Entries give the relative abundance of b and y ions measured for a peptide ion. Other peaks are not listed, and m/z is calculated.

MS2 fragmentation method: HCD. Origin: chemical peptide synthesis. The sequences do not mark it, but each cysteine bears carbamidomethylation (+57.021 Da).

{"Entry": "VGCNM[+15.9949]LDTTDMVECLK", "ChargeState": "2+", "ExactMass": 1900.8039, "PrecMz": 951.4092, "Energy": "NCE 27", "data": [[147.113, 6, "y1"], [260.197, 9, "y2"], [420.228, 27, "y3"], [549.270, 51, "y4"], [648.339, 13, "y5"], [779.379, 15, "y6"], [793.349, 39, "y13++"], [873.364, 11, "y14++"], [894.406, 31, "y7"], [901.875, 9, "y15++"], [995.454, 26, "y8"], [1096.501, 42, "y9"], [1211.528, 100, "y10"], [1324.612, 67, "y11"], [1585.691, 10, "y13"]]}

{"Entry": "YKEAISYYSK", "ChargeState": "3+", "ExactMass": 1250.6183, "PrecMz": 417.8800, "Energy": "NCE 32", "data": [[147.113, 35, "y1"], [199.108, 6, "y3++"], [211.108, 1, "b3++"], [234.145, 100, "y2"], [246.626, 2, "b4++"], [292.166, 18, "b2"], [346.684, 1, "b6++"], [397.208, 98, "y3"], [421.208, 15, "b3"], [492.245, 45, "b4"], [544.785, 1, "y9++"], [560.271, 39, "y4"], [605.329, 5, "b5"], [647.304, 89, "y5"], [692.361, 4, "b6"], [760.388, 2, "y6"]]}

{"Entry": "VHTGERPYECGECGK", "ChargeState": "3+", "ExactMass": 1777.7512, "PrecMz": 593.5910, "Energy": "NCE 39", "data": [[147.113, 19, "y1"], [204.134, 41, "y2"], [237.135, 100, "b2"], [338.182, 7, "b3"], [364.165, 51, "y3"], [493.208, 8, "y4"], [550.229, 14, "y5"], [628.263, 5, "y10++"], [710.260, 12, "y6"], [721.295, 25, "y12++"], [771.819, 71, "y13++"], [839.302, 4, "y7"], [840.349, 4, "y14++"], [1099.418, 9, "y9"], [1415.601, 4, "b12"]]}

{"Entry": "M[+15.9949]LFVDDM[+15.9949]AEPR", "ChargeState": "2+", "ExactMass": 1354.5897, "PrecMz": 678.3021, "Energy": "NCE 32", "data": [[175.119, 13, "y1"], [261.127, 100, "b2"], [272.172, 62, "y2"], [401.214, 9, "y3"], [408.195, 85, "b3"], [472.251, 8, "y4"], [619.287, 11, "y5"], [734.314, 22, "y6"], [849.341, 78, "y7"], [948.409, 75, "y8"], [1095.478, 85, "y9"], [1208.562, 8, "y10"]]}

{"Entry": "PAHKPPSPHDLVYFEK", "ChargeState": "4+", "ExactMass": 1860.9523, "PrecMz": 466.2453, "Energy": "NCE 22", "data": [[147.113, 13, "y1"], [169.097, 7, "b2"], [217.629, 13, "b4++"], [266.156, 18, "b5++"], [276.155, 6, "y2"], [293.647, 17, "y4++"], [306.156, 9, "b3"], [317.172, 14, "b9+++"], [343.181, 6, "y5++"], [355.514, 67, "b10+++"], [358.198, 2, "b7++"], [393.209, 70, "b11+++"], [399.723, 6, "y6++"], [423.224, 19, "y3"], [426.231, 34, "b12+++"], [434.251, 18, "b4"], [457.237, 19, "y7++"], [475.254, 20, "b9++"], [476.910, 56, "y12+++"], [480.586, 5, "b13+++"], [519.608, 4, "y13+++"], [531.304, 3, "b5"], [532.767, 50, "b10++"], [565.295, 37, "y14+++"], [572.623, 3, "b15+++"], [574.293, 7, "y9++"], [586.287, 77, "y4"], [588.974, 27, "y15+++"], [589.309, 100, "b11++"], [638.844, 27, "b12++"], [666.335, 15, "y11++"], [685.356, 33, "y5"], [714.862, 17, "y12++"], [720.375, 11, "b13++"], [793.909, 4, "b14++"], [798.440, 8, "y6"], [913.467, 3, "y7"]]}

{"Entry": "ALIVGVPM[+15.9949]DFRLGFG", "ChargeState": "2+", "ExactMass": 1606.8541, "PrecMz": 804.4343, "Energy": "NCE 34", "data": [[185.128, 55, "b2"], [223.108, 2, "y2"], [280.129, 1, "y3"], [298.213, 50, "b3"], [393.213, 1, "y4"], [397.281, 5, "b4"], [454.302, 31, "b5"], [528.253, 52, "y9++"], [549.314, 5, "y5"], [553.371, 5, "b6"], [577.787, 2, "y10++"], [696.383, 63, "y6"], [811.410, 11, "y7"], [958.445, 6, "y8"], [1055.498, 100, "y9"], [1154.566, 7, "y10"], [1211.588, 33, "y11"], [1310.656, 13, "y12"], [1423.740, 2, "y13"]]}

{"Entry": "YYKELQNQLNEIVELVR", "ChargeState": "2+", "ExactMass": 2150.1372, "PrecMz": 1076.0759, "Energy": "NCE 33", "data": [[175.119, 42, "y1"], [274.187, 20, "y2"], [327.134, 18, "b2"], [387.271, 39, "y3"], [455.229, 22, "b3"], [516.314, 47, "y4"], [584.271, 100, "b4"], [615.382, 42, "y5"], [697.356, 42, "b5"], [712.346, 3, "b11++"], [727.902, 1, "y12++"], [728.466, 36, "y6"], [825.414, 26, "b6"], [857.509, 26, "y7"], [913.013, 90, "y15++"], [939.457, 16, "b7"], [971.552, 71, "y8"], [994.544, 17, "y16++"], [1084.636, 79, "y9"], [1180.600, 6, "b9"], [1212.695, 53, "y10"], [1294.643, 4, "b10"], [1326.738, 99, "y11"], [1423.685, 5, "b11"], [1454.796, 76, "y12"], [1536.769, 4, "b12"], [1567.880, 51, "y13"], [1635.838, 2, "b13"], [1696.923, 26, "y14"], [1825.018, 2, "y15"]]}

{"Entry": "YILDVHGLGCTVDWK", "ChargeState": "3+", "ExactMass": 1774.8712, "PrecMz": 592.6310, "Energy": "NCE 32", "data": [[147.113, 19, "y1"], [277.155, 32, "b2"], [333.192, 85, "y2"], [448.219, 18, "y3"], [547.287, 7, "y4"], [586.779, 57, "y10++"], [636.314, 35, "y11++"], [648.335, 7, "y5"], [693.827, 17, "y12++"], [750.369, 100, "y13++"], [806.911, 18, "y14++"], [808.366, 4, "y6"], [865.387, 31, "y7"], [978.471, 11, "y8"], [1035.493, 69, "y9"], [1172.552, 15, "y10"]]}

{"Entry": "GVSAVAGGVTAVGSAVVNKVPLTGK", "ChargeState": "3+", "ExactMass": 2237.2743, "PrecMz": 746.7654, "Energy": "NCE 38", "data": [[147.113, 11, "y1"], [157.097, 32, "b2"], [204.134, 15, "y2"], [244.129, 28, "b3"], [305.182, 34, "y3"], [315.166, 46, "b4"], [414.235, 14, "b5"], [418.266, 5, "y4"], [485.272, 13, "b6"], [515.319, 100, "y5"], [542.293, 3, "b7"], [614.387, 14, "y6"], [635.380, 6, "y13++"], [684.914, 4, "y14++"], [720.433, 4, "y15++"], [742.482, 5, "y7"], [770.956, 5, "y16++"], [799.431, 3, "b10"], [856.525, 12, "y8"], [870.468, 2, "b11"], [877.512, 2, "y19++"], [955.594, 12, "y9"], [1054.662, 5, "y10"], [1125.699, 5, "y11"], [1212.731, 5, "y12"], [1269.753, 19, "y13"], [1368.821, 6, "y14"], [1439.858, 4, "y15"], [1540.906, 3, "y16"]]}

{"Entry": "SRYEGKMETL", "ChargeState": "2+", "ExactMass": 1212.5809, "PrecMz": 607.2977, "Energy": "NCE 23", "data": [[132.102, 12, "y1"], [233.150, 28, "y2"], [491.227, 73, "b8++"], [536.246, 20, "b4"], [541.750, 100, "b9++"], [721.363, 22, "b6"], [852.403, 29, "b7"], [981.446, 38, "b8"]]}